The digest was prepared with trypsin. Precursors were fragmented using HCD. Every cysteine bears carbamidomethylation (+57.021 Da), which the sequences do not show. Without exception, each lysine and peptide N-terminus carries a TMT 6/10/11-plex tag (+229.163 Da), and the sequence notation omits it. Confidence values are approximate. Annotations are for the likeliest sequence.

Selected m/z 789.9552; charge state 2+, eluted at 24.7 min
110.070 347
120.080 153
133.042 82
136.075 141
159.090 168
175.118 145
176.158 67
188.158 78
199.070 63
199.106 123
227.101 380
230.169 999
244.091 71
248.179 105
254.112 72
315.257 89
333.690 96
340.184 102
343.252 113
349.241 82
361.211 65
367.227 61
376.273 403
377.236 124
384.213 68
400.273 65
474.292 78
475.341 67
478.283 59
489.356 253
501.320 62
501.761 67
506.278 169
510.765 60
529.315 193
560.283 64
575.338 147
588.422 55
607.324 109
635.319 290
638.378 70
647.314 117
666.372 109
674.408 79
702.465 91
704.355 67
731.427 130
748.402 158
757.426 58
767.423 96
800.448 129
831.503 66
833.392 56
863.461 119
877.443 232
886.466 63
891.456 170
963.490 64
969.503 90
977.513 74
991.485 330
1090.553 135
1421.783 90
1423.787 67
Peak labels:
mz,ion
376.273,y1
489.356,y2
588.422,y3
702.465,y4
831.503,y5
377.236,b1
506.278,b2
635.319,b3
748.402,b4
877.443,b5
991.485,b6
1090.553,b7
349.241,a1
478.283,a2
607.324,a3
963.490,a6
120.080,imm. F
230.169,whole tag
Possible peptides:
  FEELENVLK (0.99)
Mods: only the fixed ones; Molecular formula: C67[13C]8H121N13[15N]2O21; Monoisotopic mass: 1577.9071 Da; Precursor mass error: -7.1 ppm; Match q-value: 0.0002; Stretches of unproven order: none